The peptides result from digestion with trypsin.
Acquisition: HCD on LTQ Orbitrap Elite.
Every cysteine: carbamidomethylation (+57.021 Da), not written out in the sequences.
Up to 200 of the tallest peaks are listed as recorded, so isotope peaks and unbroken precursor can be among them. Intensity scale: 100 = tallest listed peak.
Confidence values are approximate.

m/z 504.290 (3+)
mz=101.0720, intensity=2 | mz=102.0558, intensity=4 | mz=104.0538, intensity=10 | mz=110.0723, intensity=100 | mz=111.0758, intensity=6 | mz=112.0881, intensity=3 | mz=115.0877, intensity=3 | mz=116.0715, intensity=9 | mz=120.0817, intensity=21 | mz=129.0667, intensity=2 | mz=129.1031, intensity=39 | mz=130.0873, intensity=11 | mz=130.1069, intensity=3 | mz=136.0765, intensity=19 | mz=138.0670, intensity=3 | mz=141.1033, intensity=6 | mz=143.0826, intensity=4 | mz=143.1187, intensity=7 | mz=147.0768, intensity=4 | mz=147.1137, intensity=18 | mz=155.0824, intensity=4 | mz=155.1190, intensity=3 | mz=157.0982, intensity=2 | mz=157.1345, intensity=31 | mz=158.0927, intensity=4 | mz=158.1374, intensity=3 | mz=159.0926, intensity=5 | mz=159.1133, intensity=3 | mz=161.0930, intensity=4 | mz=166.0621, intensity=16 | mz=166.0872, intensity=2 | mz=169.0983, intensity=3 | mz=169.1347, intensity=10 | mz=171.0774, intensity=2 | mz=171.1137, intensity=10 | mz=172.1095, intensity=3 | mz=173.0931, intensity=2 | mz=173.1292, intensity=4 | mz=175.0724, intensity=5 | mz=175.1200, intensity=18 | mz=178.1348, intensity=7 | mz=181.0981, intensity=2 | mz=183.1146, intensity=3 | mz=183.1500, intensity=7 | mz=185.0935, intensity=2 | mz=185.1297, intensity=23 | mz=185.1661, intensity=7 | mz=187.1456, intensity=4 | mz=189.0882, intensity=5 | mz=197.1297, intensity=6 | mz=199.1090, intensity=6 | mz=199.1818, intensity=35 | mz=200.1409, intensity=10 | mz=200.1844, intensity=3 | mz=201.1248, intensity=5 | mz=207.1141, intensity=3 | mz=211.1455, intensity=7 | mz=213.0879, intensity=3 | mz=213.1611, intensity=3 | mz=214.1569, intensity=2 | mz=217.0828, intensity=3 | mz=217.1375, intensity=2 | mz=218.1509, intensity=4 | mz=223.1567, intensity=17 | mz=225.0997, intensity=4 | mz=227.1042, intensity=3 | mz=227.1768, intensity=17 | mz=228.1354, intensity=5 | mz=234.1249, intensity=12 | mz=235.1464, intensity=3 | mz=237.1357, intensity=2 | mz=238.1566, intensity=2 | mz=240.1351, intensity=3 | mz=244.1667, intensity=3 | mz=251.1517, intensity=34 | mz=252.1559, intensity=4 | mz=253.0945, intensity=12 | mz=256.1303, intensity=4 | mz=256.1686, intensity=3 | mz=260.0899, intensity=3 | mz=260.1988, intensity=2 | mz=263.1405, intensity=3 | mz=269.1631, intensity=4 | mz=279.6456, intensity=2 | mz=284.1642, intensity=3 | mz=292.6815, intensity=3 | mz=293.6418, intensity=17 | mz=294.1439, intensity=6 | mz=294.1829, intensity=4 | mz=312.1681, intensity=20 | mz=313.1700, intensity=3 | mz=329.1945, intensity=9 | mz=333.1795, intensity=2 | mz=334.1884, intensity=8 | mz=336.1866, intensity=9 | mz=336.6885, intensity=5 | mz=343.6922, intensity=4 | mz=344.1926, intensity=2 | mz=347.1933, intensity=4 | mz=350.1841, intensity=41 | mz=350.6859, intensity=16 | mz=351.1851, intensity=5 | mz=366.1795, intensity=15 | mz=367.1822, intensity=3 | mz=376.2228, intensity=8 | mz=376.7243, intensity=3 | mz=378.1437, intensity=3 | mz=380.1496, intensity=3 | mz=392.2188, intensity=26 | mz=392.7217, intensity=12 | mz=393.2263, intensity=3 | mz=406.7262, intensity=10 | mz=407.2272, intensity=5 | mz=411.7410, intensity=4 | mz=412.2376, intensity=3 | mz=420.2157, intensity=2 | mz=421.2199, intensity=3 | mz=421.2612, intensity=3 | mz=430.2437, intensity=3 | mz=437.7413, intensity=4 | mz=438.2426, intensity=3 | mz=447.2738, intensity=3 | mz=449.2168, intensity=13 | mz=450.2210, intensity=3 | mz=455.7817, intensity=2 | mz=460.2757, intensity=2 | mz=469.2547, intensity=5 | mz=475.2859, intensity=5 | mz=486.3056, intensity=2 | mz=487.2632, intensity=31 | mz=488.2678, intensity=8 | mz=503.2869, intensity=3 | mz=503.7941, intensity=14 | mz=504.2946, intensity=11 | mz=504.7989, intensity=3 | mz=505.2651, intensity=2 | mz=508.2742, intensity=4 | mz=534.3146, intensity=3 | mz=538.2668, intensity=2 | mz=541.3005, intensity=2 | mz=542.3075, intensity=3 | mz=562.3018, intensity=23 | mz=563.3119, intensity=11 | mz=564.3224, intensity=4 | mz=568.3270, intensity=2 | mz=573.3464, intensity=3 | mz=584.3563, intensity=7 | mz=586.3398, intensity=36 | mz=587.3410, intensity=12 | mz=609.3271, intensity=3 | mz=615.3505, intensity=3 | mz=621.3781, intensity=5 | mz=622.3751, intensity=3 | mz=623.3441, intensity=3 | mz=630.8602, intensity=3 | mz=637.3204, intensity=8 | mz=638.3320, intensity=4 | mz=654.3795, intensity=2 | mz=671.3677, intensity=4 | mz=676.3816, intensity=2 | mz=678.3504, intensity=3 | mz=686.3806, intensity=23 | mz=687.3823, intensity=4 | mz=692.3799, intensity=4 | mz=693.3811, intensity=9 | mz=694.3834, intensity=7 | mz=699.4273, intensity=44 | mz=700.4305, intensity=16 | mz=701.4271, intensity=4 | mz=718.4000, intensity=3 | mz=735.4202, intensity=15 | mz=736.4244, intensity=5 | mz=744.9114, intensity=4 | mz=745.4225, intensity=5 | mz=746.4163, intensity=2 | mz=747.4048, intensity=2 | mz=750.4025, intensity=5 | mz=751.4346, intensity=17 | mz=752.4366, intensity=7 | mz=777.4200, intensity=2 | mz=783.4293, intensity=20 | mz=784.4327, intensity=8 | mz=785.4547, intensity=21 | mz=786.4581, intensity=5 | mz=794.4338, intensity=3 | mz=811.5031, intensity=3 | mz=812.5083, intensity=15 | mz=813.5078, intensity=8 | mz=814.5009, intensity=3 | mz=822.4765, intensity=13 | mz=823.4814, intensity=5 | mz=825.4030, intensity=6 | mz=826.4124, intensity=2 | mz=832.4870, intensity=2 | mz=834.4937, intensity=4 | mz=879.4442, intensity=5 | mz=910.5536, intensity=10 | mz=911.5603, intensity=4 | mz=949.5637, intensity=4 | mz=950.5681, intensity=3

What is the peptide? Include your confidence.
LHDPVHILVGTPGR, very high, 99%

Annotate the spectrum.
110.0723 [imm. H] | 350.1841 [b6++] | 586.3398 [y6] | 251.1517 [b2] | 487.2632 [y5] | 562.3018 [b5] | 312.1681 [y3-NH3] | 175.1200 [y1] | 223.1567 [a2] | 350.6859 [b6++ isotope] | 812.5083 [y8] | 366.1795 [b3] | 449.2168 [int. HDPV] | 587.3410 [y6 isotope] | 504.2946 [p+++] | 406.7262 [b7++] | 329.1945 [y3] | 813.5078 [y8 isotope] | 488.2678 [y5 isotope] | 334.1884 [int. PVH] | 111.0758 [imm. H isotope] | 475.2859 [y9++] | 407.2272 [b7++ isotope] | 351.1851 [b6++ 2nd isotope] | 469.2547 [y5-H2O] | 949.5637 [y9] | 252.1559 [b2 isotope] | 256.1303 [int. GTP] | 158.0927 [y1-NH3] | 112.0881 [imm. R-NH3] | 430.2437 [y4] | 573.3464 [y11++] | 313.1700 [y3-NH3 isotope] | 950.5681 [y9 isotope] | 207.1141 [y4-NH3++] | 447.2738 [int. PVHI] | 367.1822 [b3 isotope] | 630.8602 [y12++] | 450.2210 [int. HDPV isotope] | 794.4338 [b7-H2O] | 568.3270 [y6-H2O]